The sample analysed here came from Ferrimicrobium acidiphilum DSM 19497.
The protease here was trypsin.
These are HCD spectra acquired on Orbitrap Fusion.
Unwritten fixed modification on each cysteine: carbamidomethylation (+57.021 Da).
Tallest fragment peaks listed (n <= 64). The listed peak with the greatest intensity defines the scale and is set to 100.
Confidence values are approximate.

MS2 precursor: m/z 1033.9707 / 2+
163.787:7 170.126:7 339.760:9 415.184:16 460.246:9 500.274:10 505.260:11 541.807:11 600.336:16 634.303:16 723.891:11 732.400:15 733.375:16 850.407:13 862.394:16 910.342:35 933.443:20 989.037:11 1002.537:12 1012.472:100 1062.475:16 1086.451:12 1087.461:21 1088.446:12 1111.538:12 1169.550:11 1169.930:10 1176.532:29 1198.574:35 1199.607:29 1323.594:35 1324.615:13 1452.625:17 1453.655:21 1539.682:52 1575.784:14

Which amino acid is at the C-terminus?
Residue: arginine (R).

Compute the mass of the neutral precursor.
From (m/z − 1.00728) × 2 we get 2065.927 Da.

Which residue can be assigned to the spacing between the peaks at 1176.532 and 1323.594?
Delta = 147.062; match: phenylalanine (F) (residue mass 147.068).

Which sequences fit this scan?
AIDDLSEFNEAEVEGCLR - 0.99

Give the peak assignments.
b_4+ = 415.184, y_4+ = 505.260, y_5+ = 634.303, y_6+ = 733.375, y_7+ = 862.394, y_8+ = 933.443, y_9+ = 1062.475, y_10+ = 1176.532, y_11+ = 1323.594, y_12+ = 1452.625, y_13+ = 1539.682

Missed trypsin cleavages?
None present.

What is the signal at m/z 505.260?
It is y_4+ at m/z 505.260: the last 4 residues (GCLR), charge 1+.

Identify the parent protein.
Glutamate--tRNA ligase (gltX, A0A0D8FW12), residues 391 to 408.